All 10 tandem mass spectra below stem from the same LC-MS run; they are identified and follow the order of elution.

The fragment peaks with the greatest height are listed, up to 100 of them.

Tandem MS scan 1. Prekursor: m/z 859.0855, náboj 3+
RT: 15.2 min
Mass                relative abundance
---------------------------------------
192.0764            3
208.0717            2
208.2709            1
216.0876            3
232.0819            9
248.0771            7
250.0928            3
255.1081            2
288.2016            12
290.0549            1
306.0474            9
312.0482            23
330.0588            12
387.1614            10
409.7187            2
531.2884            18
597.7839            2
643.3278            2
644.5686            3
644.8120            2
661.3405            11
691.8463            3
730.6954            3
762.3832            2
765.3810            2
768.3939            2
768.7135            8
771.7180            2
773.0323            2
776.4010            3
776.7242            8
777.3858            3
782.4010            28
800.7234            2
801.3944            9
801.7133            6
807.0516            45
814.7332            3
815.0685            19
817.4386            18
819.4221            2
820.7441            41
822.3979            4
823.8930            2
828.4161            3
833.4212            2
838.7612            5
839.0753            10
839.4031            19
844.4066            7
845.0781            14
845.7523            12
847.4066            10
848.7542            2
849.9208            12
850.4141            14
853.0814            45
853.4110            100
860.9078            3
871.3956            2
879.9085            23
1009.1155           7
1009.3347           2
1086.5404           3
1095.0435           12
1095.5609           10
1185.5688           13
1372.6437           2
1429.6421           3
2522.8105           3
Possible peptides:
  DDRPSTTTYRPAPQGDRPFNQR: 90%
Error: +0.9 ppm
Cleavages seen: 8 of 21
Protein: Translation initiation factor IF-2 (infB, Q9AC25)
Order not fixed by the main ion series: P4-R10, A12-G15, P18-R22
Annotated peaks:
661.3405  y_5
817.4386  y_6
643.3278  y_11^2+
691.8463  y_12^2+
1095.0435  y_19^2+
782.4010  y_20^3+
820.7441  y_21^3+
387.1614  b_3
822.3979  b_15^2+
879.9085  b_16^2+
1086.5404  y_19-NH3^2+
871.3956  b_16-NH3^2+
853.0814  prec-H2O^3+
853.4110  prec-NH3^3+

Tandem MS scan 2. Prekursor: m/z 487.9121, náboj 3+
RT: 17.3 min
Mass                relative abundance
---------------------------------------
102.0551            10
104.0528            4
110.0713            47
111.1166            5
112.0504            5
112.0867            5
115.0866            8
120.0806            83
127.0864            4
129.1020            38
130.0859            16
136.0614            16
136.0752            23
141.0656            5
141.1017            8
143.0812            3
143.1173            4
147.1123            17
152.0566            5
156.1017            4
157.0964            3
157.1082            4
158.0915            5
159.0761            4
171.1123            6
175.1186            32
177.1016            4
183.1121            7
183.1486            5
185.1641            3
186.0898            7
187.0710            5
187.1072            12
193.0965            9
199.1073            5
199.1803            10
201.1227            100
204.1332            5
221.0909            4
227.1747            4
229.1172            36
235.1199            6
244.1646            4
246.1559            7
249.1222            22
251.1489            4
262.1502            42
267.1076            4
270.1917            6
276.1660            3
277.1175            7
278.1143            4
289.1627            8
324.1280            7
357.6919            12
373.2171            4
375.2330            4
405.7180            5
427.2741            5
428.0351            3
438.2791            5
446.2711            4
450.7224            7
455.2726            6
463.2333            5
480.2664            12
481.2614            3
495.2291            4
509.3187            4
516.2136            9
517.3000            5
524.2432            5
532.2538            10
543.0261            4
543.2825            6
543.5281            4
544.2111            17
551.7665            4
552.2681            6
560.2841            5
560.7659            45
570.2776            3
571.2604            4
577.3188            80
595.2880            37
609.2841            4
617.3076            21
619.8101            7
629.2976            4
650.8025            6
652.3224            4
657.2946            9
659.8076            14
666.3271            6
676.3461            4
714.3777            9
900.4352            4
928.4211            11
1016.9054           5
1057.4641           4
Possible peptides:
  DLIGYGEHPPHAR: 99%
Error: -1.1 ppm
Cleavages seen: 9 of 12
Protein: Chitooligosaccharide deacetylase (CCNA_02688, A0A0H3CB99)
Order not fixed by the main ion series: D1-L2, G6-E7, P10-H11
Annotated peaks:
175.1186  y_1
246.1559  y_2
480.2664  y_4
577.3188  y_5
289.1627  y_5^2+
714.3777  y_6
357.6919  y_6^2+
900.4352  y_8
450.7224  y_8^2+
532.2538  y_9^2+
560.7659  y_10^2+
617.3076  y_11^2+
229.1172  b_2
157.1082  y_1-H2O
158.0915  y_1-NH3
201.1227  a_2
143.1173  int. IG-CO
159.0761  int. GE-CO
171.1123  int. IG
187.0710  int. GE
193.0965  int. GY-CO
199.1803  int. LI-CO
221.0909  int. GY
227.1747  int. LI
235.1199  int. HP
267.1076  int. EH
278.1143  int. GYG
324.1280  int. GEH
102.0551  immonium E
110.0713  immonium H
112.0867  immonium R-NH3
136.0752  immonium Y

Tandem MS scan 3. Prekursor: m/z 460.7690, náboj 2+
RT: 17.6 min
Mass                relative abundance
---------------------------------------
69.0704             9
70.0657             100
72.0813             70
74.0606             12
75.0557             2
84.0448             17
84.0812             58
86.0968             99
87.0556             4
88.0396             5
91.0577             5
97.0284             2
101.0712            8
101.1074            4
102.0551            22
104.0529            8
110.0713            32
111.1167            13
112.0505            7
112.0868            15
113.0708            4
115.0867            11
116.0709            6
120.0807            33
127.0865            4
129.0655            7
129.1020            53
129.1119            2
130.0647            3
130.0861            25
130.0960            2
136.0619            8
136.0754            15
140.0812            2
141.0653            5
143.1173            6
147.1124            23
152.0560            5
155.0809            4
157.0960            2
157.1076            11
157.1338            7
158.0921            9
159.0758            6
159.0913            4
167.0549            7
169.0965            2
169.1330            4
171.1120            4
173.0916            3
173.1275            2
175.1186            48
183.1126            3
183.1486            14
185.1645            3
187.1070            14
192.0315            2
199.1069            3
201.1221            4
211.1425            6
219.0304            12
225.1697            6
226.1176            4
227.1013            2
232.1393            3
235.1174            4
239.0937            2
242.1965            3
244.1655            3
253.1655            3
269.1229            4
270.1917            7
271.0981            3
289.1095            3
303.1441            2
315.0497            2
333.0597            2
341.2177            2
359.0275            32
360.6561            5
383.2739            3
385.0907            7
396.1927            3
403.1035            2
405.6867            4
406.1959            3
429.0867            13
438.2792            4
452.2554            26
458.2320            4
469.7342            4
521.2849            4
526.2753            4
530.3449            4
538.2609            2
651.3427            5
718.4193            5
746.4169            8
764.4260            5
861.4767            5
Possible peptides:
  RILFSER: 98%
Error: -0.5 ppm
Cleavages seen: 5 of 6
Protein: UvrABC system protein A (uvrA, A0A0H3CB72)
Order not fixed by the main ion series: S5-E6
Annotated peaks:
175.1186  y_1
538.2609  y_4
651.3427  y_5
764.4260  y_6
270.1917  b_2
383.2739  b_3
530.3449  b_4
746.4169  b_6
157.1076  y_1-H2O
158.0921  y_1-NH3
253.1655  b_2-NH3
129.1119  a_1
242.1965  a_2
718.4193  a_6
452.2554  prec-NH3^2+
84.0448  immonium E-H2O
86.0968  immonium L/I
102.0551  immonium E
112.0868  immonium R-NH3
120.0807  immonium F

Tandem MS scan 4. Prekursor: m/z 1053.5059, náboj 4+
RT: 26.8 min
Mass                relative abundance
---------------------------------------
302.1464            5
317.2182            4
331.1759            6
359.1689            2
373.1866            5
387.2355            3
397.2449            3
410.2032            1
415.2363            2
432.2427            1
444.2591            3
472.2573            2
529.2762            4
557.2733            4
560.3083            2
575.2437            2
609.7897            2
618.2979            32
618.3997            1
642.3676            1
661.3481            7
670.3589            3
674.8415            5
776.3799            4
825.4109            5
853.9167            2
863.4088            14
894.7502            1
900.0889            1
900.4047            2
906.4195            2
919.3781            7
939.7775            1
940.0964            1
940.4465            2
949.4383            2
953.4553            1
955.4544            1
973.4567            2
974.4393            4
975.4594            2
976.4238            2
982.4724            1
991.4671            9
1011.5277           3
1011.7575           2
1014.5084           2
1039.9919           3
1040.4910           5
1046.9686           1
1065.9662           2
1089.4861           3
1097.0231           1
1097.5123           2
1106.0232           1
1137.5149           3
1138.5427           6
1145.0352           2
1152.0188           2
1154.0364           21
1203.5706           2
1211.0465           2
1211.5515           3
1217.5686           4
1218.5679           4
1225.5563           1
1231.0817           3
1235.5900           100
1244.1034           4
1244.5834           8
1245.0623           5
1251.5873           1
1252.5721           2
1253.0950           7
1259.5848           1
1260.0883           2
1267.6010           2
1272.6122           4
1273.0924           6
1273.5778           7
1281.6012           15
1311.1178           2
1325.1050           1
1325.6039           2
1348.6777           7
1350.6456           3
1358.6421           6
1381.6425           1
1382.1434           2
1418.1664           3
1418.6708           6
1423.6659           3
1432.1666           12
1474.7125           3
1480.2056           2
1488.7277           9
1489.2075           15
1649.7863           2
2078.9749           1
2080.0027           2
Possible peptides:
  LTSITAYENTHGFSRGDIDGGNPTGPGFIPFQSDTQDGIK: 90%
Error: +1.6 ppm
Cleavages seen: 17 of 39
Protein: TonB-dependent receptor (CCNA_02048, A0A0H3C9P0)
Order not fixed by the main ion series: L1-I18, P23-T24, P26-G27, G38-K40
Annotated peaks:
317.2182  y_3
432.2427  y_4
560.3083  y_5
661.3481  y_6
331.1759  y_6^2+
776.3799  y_7
863.4088  y_8
991.4671  y_9
1138.5427  y_10
1235.5900  y_11
618.2979  y_11^2+
1348.6777  y_12
674.8415  y_12^2+
1649.7863  y_15
825.4109  y_15^2+
853.9167  y_16^2+
982.4724  b_18^2+
2078.9749  b_19
1039.9919  b_19^2+
1097.0231  b_21^2+
1154.0364  b_22^2+
1253.0950  b_24^2+
1281.6012  b_25^2+
1358.6421  b_27^2+
1432.1666  b_28^2+
1488.7277  b_29^2+
973.4567  y_9-H2O
974.4393  y_9-NH3
1217.5686  y_11-H2O
1218.5679  y_11-NH3
609.7897  y_11-NH3^2+
397.2449  b_4-H2O
975.4594  b_9-H2O
1418.6708  b_13-NH3
1145.0352  b_22-H2O^2+
1244.1034  b_24-H2O^2+
1244.5834  b_24-NH3^2+
1272.6122  b_25-H2O^2+
1273.0924  b_25-NH3^2+
1423.6659  b_28-NH3^2+
1480.2056  b_29-NH3^2+
359.1689  int. GPGF
373.1866  int. PFQ
410.2032  int. PTGPG
415.2363  int. PGFI
557.2733  int. PTGPGF
575.2437  int. PFQSD
1040.4910  b_19^2+ 13C

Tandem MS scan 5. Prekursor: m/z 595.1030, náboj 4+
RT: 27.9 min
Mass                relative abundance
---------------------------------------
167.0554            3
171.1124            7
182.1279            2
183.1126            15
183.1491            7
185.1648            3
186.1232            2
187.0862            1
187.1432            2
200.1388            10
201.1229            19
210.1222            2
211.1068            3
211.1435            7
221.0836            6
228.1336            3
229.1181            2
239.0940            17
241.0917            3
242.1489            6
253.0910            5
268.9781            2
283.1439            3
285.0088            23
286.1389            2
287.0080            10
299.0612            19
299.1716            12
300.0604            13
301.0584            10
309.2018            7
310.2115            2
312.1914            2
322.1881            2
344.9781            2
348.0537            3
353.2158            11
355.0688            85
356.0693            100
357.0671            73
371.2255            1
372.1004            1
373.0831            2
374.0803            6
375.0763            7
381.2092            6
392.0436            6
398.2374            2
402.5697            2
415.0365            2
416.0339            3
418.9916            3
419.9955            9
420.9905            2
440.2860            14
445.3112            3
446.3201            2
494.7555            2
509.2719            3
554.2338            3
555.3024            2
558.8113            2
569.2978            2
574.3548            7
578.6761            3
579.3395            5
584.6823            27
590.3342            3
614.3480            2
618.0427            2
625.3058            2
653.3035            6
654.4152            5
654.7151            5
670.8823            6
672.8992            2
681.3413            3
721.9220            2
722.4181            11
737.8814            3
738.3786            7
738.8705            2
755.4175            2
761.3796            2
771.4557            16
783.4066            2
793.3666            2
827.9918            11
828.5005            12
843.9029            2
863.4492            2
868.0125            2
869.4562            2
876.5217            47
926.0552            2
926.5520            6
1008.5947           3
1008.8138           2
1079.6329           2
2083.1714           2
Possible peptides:
  EVGLQVPLVVRLEGTNVELGKK: 90%
Error: +3.7 ppm
Cleavages seen: 9 of 21
Protein: Succinate--CoA ligase [ADP-forming] subunit beta (sucC, B8GYZ1)
Order not fixed by the main ion series: E1-V2, L4-Q5, V10-V17, L19-K22
Annotated peaks:
445.3112  y_4
574.3548  y_5
721.9220  y_13^2+
771.4557  y_14^2+
827.9918  y_15^2+
876.5217  y_16^2+
584.6823  y_16^3+
926.0552  y_17^2+
229.1181  b_2
286.1389  b_3
868.0125  y_16-NH3^2+
211.1068  b_2-H2O
381.2092  b_4-H2O
509.2719  b_5-H2O
201.1229  a_2
828.5005  y_15^2+ 13C

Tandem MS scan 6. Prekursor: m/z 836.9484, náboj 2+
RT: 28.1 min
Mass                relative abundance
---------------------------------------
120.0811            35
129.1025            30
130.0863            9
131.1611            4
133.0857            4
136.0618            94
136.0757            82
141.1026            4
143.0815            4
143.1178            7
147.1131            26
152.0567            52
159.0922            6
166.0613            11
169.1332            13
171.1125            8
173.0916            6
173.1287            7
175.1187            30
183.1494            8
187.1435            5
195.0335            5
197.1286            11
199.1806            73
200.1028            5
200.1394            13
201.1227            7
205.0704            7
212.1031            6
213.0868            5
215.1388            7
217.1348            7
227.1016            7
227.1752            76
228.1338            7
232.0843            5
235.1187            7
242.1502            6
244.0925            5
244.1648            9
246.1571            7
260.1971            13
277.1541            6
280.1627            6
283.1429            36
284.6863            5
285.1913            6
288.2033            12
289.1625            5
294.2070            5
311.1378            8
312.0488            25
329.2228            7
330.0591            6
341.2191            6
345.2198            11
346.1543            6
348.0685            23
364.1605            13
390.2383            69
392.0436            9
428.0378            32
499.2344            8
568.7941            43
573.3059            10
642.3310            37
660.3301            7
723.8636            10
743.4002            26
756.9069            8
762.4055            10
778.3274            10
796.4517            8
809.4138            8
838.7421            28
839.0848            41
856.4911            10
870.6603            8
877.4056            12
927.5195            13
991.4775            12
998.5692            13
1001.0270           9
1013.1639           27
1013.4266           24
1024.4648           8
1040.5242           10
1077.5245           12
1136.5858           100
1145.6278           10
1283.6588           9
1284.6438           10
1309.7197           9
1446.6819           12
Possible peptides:
  LLYFPNENHWVLK: 99%
Error: +2.9 ppm
Cleavages seen: 7 of 12
Protein: Acylamino-acid-releasing enzyme (CCNA_02065, A0A0H3C9P9)
Order not fixed by the main ion series: P5-E7, H9-V11
Annotated peaks:
147.1131  y_1
260.1971  y_2
796.4517  y_6
1136.5858  y_9
568.7941  y_9^2+
1283.6588  y_10
642.3310  y_10^2+
723.8636  y_11^2+
227.1752  b_2
390.2383  b_3
991.4775  b_8
129.1025  y_1-H2O
130.0863  y_1-NH3
199.1806  a_2
778.3274  int. PNENHW
120.0811  immonium F
136.0757  immonium Y
159.0922  immonium W

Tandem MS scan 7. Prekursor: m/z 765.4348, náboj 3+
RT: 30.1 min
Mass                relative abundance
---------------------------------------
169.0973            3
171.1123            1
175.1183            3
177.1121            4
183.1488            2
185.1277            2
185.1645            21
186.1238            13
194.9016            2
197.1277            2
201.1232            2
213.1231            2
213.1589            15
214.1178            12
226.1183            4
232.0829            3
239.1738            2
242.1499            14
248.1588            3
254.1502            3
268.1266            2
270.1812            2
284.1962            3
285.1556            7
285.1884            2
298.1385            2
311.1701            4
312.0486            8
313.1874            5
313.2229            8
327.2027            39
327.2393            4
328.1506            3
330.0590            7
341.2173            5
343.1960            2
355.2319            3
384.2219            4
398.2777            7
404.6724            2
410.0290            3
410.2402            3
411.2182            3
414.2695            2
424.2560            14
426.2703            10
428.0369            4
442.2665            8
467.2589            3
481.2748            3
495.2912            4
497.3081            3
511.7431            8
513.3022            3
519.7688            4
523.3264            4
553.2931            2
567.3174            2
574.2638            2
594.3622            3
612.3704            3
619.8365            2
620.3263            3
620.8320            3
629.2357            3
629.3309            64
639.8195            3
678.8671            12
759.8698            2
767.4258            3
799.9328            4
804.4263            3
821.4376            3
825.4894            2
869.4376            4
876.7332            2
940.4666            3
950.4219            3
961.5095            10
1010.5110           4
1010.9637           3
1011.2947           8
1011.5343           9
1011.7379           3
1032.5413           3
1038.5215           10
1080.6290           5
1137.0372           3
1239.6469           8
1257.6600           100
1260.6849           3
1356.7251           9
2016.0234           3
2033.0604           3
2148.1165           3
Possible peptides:
  IVNVASLAGLVPGAAGHTLYAATK: 99%
Error: +1.4 ppm
Cleavages seen: 12 of 23
Protein: Ketoacyl reductase hetN (hetN, A0A0H3C620)
Order not fixed by the main ion series: I1-V2, S6-G9, P12-A14, G16-H17, T18-L19, Y20-A22, T23-K24
Annotated peaks:
248.1588  y_2
553.2931  y_5
767.4258  y_7
384.2219  y_7^2+
961.5095  y_9
1032.5413  y_10
1257.6600  y_13
629.3309  y_13^2+
1356.7251  y_14
678.8671  y_14^2+
213.1589  b_2
327.2027  b_3
426.2703  b_4
497.3081  b_5
825.4894  b_9
1239.6469  y_13-H2O
620.3263  y_13-H2O^2+
567.3174  b_6-NH3
185.1645  a_2
398.2777  a_4
171.1123  int. VA
185.1277  int. LA
186.1238  int. VN-CO
197.1277  int. VP
201.1232  int. SL
214.1178  int. VN
226.1183  int. PGA
242.1499  int. LAG
254.1502  int. VPG
270.1812  int. GLV
285.1556  int. NVA
313.1874  int. VNV
341.2173  int. AGLV
343.1960  int. ASLA
355.2319  int. LAGL
620.8320  y_13-H2O^2+ 13C

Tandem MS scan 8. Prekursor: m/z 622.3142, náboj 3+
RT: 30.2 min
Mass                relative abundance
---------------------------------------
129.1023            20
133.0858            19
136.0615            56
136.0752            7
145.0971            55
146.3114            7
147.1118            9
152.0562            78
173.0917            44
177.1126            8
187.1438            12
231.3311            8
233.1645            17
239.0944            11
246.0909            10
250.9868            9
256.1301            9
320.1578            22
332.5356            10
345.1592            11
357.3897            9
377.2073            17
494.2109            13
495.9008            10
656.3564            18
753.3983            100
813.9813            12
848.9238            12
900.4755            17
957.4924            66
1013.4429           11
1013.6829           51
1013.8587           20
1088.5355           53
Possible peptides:
  TAFIGMGVMGFPMAGHLK: 90%
Error: +0.5 ppm
Cleavages seen: 8 of 17
Protein: 3-hydroxyisobutyrate dehydrogenase (CCNA_01645, A0A0H3C9X7)
Order not fixed by the main ion series: T1-A2, I4-V8, M13-L17
Annotated peaks:
147.1118  y_1
656.3564  y_6
753.3983  y_7
377.2073  y_7^2+
900.4755  y_8
957.4924  y_9
1088.5355  y_10
173.0917  b_2
320.1578  b_3
129.1023  y_1-H2O
145.0971  a_2
246.0909  int. GMG
345.1592  int. GMGV

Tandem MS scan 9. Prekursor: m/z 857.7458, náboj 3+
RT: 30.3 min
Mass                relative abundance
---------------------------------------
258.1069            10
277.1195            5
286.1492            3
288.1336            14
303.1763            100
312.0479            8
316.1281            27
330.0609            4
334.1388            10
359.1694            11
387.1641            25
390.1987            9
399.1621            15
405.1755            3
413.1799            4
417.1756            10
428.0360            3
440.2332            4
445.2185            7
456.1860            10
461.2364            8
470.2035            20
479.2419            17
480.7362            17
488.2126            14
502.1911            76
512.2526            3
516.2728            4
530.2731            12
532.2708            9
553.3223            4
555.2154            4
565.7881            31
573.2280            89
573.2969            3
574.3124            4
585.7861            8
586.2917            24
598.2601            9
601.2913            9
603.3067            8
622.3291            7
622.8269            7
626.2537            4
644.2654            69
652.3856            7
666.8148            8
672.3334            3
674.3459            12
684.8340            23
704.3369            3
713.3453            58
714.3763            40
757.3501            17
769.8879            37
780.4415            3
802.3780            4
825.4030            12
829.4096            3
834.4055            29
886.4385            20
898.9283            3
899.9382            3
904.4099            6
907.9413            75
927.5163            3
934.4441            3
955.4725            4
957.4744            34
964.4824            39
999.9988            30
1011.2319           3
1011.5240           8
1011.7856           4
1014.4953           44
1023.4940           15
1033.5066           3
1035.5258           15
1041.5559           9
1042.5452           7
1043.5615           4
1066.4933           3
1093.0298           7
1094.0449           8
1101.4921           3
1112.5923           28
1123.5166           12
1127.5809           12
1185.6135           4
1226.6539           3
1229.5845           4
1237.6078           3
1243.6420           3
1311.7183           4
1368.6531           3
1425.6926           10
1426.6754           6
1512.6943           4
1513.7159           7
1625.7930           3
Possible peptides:
  [Gln->pyro-Glu]-QGFADAALFEIGPTFHGDKPADQR: 99%
Error: -1.3 ppm
Cleavages seen: 17 of 23
Protein: Phenylalanine--tRNA ligase beta subunit (pheT, Q9A9E5)
Order not fixed by the main ion series: Q1-F3, P13-T14, P20-D22, Q23-R24
Annotated peaks:
303.1763  y_2
586.2917  y_5
714.3763  y_6
829.4096  y_7
886.4385  y_8
1023.4940  y_9
512.2526  y_9^2+
585.7861  y_10^2+
1368.6531  y_12
684.8340  y_12^2+
1425.6926  y_13
713.3453  y_13^2+
769.8879  y_14^2+
834.4055  y_15^2+
907.9413  y_16^2+
964.4824  y_17^2+
999.9988  y_18^2+
1035.5258  y_19^2+
1093.0298  y_20^2+
316.1281  b_3
387.1641  b_4
502.1911  b_5
573.2280  b_6
644.2654  b_7
757.3501  b_8
904.4099  b_9
286.1492  y_2-NH3
704.3369  y_13-H2O^2+
825.4030  y_15-H2O^2+
898.9283  y_16-H2O^2+
955.4725  y_17-H2O^2+
555.2154  b_6-H2O
626.2537  b_7-H2O
288.1336  a_3
359.1694  a_4
258.1069  int. ADA
277.1195  int. FE
334.1388  int. FAD
405.1755  int. FADA
Likely also present: SDPPGFPHQQAVALLGPWAAAAAGDK/3 at m/z 858.10, with y_4 390.1987, y_5 461.2364, y_6 532.2708, y_7 603.3067, y_8 674.3459, y_10 957.4744, y_11 1014.4953, y_12 1127.5809

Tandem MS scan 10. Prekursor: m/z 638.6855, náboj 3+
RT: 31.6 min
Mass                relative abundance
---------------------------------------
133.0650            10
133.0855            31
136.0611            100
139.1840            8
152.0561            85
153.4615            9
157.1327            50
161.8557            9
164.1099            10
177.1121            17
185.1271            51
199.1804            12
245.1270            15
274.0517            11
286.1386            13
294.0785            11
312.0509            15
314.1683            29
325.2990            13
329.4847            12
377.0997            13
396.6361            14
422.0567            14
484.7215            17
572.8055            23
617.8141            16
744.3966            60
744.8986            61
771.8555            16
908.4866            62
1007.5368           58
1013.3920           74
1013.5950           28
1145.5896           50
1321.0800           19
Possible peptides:
  IAELPFVHVGESLAYLR: 90%
Error: -3.3 ppm
Cleavages seen: 6 of 16
Protein: Stalk cross-band protein StpA (stpA, A0A0H3CCF8)
Order not fixed by the main ion series: I1-A2, P5-V7, G10-R17
Annotated peaks:
908.4866  y_8
1007.5368  y_9
572.8055  y_10^2+
744.3966  y_13^2+
185.1271  b_2
314.1683  b_3
157.1327  a_2
286.1386  int. VGE
744.8986  y_13^2+ 13C

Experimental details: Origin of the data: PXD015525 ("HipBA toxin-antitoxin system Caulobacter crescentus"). The sample derives from Caulobacter vibrioides NA1000. Digestion protease: trypsin. Fragmentation: HCD; instrument: Q Exactive.